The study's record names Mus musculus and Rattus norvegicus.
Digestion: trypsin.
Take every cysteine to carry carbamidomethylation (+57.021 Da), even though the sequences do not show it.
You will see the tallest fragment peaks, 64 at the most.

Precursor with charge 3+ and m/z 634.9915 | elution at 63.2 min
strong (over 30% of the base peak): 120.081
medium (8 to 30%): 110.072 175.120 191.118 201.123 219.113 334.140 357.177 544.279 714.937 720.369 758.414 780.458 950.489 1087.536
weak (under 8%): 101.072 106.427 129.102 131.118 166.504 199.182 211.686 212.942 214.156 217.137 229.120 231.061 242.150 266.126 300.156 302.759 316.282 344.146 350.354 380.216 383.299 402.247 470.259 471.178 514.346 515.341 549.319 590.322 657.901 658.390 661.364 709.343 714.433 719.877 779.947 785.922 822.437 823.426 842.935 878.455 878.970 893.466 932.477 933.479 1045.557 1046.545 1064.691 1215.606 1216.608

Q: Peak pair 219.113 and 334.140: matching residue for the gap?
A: Measured gap 115.027 versus residue mass 115.027: a match to aspartate (D).

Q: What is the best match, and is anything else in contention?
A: FADIQLQHGALCFNIR
Confidence: 99%

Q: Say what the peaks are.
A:
101.072,immonium Q
110.072,immonium H
120.081,immonium F
175.120,y1
191.118,a2
201.123,internal-DI-CO
214.156,internal-IQ-CO
219.113,b2
229.120,internal-DI
242.150,internal-IQ
266.126,internal-QH
300.156,internal-ADI
334.140,b3
357.177,internal-DIQ
402.247,y3
470.259,internal-DIQL
544.279,y9^2+
549.319,y4
709.343,y5
720.369,y12-NH3^2+
822.437,y6
842.935,y14^2+
878.455,y15^2+
893.466,y7
950.489,y8
1215.606,y10
1216.608,y10 isotope